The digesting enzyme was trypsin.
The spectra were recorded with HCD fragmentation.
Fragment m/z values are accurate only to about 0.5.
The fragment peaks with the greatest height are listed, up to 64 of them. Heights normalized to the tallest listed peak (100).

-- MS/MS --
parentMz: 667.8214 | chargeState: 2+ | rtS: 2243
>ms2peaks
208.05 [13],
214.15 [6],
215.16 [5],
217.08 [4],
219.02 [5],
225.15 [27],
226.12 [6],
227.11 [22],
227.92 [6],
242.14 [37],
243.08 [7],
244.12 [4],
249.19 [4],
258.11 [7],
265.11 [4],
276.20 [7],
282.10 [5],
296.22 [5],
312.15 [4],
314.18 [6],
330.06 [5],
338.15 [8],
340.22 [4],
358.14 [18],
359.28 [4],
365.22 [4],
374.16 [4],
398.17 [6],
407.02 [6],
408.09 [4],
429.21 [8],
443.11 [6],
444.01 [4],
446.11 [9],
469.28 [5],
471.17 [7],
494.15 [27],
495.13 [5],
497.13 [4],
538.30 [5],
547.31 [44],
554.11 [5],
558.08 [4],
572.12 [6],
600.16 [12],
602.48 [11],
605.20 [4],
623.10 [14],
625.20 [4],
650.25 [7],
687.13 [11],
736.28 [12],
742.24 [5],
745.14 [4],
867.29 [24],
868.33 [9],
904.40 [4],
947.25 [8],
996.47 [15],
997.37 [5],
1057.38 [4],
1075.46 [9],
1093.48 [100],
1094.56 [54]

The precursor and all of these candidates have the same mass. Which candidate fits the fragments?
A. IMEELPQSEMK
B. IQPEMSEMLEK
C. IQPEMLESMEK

The answer is C, IQPEMLESMEK. The b and y ions that match come to 5 for A, 7 for B and 11 for C.

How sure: 0.99
Peak identities: a2 = 214.15, b2-NH3 = 225.15, b2 = 242.14, y2-H2O = 258.11, y2 = 276.20, y5++ = 312.15, y3 = 407.02, y4 = 494.15, y4 13C = 495.13, y9++ = 547.31, y10-H2O++ = 602.48, y5-H2O = 605.20, y5 = 623.10, y6 = 736.28, y7 = 867.29, y7 13C = 868.33, y8 = 996.47, y8 13C = 997.37, y9-H2O = 1075.46, y9 = 1093.48, y9 13C = 1094.56